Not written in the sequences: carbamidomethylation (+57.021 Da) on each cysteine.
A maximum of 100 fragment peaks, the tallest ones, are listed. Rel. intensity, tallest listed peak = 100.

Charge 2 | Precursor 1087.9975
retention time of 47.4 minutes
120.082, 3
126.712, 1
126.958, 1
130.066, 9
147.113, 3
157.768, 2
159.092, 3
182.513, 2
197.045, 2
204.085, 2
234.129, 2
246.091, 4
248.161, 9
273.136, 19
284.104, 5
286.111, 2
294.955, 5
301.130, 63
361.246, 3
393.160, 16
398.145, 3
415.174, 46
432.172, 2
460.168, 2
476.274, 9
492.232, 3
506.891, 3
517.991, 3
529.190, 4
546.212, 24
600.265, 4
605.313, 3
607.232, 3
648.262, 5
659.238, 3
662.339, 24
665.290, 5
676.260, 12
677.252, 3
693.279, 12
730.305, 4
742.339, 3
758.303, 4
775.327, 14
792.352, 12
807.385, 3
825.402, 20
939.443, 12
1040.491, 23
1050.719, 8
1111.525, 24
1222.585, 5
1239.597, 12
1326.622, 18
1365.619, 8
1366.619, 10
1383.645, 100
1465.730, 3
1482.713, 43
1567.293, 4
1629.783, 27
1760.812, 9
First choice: NWNMFVGSQATNYGEDLTK (99%)
Mods: none | Monoisotopic mass: 2173.9739 Da | Matched intensity: 88% | Cleavages seen: 17 of 18 | Protein: Reticulocalbin-1 (RCN1, Q15293) | Protein's organism: Homo sapiens
Interpreted peaks:
y1: 147.113
y2: 248.161
y3: 361.246
y4: 476.274
y5: 605.313
y6: 662.339
y7: 825.402
y8: 939.443
y9: 1040.491
y10: 1111.525
y11: 1239.597
y12: 1326.622
y13: 1383.645
y14: 1482.713
y15: 1629.783
y16: 1760.812
b2: 301.130
b3: 415.174
b4: 546.212
b5: 693.279
b6: 792.352
y7-H2O: 807.385
y13-H2O: 1365.619
y13-NH3: 1366.619
b2-NH3: 284.104
b3-NH3: 398.145
b4-NH3: 529.190
b5-NH3: 676.260
b6-NH3: 775.327
a2: 273.136
a5: 665.290
int NM: 246.091
int NMF: 393.160
int WNM: 432.172
int NMFV: 492.232
Imm-F: 120.082
Imm-W: 159.092

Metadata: Species: Homo sapiens. The experiment used HCD for fragmentation.